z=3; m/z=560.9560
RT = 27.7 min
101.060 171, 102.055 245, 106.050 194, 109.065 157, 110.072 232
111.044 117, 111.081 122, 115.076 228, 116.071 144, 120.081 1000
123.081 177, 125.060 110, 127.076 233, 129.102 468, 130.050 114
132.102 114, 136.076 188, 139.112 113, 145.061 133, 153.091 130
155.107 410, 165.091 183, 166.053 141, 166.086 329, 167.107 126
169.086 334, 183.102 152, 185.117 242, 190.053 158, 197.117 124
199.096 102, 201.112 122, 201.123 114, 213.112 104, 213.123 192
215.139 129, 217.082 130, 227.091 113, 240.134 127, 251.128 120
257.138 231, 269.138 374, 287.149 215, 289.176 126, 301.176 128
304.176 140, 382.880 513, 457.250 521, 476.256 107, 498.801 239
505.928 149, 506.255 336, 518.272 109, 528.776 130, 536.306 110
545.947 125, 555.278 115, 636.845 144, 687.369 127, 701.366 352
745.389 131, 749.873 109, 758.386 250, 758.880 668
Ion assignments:
- Imm-E, 102.06
- Imm-F, 120.08
- y1, 166.09
- b4-NH3(2+), 251.13
- b2-NH3, 287.15
- b2, 304.18
- b7-NH3(2+), 457.25
- b4, 518.27
- parent-NH3(3+), 555.28
- b10(2+), 636.85
- b11(2+), 701.37
- b12-NH3(2+), 749.87
- b12(2+), 758.39
Top candidate: RFVDRQKEVNENF - very likely, 90%
Mods: none; Chemical formula: C73H113N23O23; Share of listed intensity explained: 27%; Organism: Mus musculus; Neutral mass: 1679.846 Da; Residues the ladder does not order: R1-F2, V3-D4, R5-N10

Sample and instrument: Sample: Mus musculus. No protease digestion was performed before the peptides were measured. Fragment ions were generated by HCD.